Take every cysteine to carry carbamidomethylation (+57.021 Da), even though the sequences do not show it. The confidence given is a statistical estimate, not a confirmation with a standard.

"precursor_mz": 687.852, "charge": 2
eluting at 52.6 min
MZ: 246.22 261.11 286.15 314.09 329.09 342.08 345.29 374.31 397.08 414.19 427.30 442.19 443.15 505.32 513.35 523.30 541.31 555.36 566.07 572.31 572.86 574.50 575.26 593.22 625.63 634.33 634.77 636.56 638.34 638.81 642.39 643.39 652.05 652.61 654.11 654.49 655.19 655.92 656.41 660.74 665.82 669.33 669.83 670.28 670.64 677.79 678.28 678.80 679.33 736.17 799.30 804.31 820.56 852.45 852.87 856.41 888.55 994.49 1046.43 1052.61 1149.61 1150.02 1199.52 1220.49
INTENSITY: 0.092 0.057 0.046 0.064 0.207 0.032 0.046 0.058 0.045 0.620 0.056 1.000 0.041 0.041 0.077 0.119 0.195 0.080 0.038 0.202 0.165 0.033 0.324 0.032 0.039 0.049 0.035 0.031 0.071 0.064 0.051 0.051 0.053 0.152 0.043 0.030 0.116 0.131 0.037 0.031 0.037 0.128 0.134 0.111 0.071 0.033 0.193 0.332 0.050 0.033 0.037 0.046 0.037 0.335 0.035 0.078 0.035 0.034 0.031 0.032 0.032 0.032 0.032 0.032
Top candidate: GPAPAEPEAPSVPR (confidence 85%); alternatively none of these (confidence 15%)
Mods: none | Chemical formula: C60H95N17O20 | Matched intensity: 20% | Backbone bonds with an ion: 4 of 13 | Source protein: Uncharacterized protein (AB1Y20_009596, A0AB34K4Q4) | Taxon: Prymnesium parvum | Observed mass: 1373.689 Da | Stretches of unproven order: G1-A3, A5-E6, P7-A9, P10-R14
Peak assignments:
ion	m/z
b6-H2O	505.32
b6	523.30
y5	555.36
y11^2	575.26
prec-H2O^2	678.80
b9	820.56
y8	852.45
y10	1052.61
y11	1149.61

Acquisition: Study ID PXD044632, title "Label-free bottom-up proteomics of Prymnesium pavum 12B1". The sample derives from Prymnesium parvum. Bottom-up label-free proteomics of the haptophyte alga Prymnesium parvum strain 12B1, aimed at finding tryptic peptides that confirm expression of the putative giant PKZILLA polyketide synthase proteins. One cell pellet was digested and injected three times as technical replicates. Conditions of this sample: strain: 12B1; material: lyophilized cell pellet; extract: tryptic peptides (urea/SDS lysate). The peptides result from digestion with trypsin. For these measurements the instrument was Orbitrap Fusion and fragmentation was done by CID. Low-resolution MS/MS; allow 0.5 m/z on fragment masses.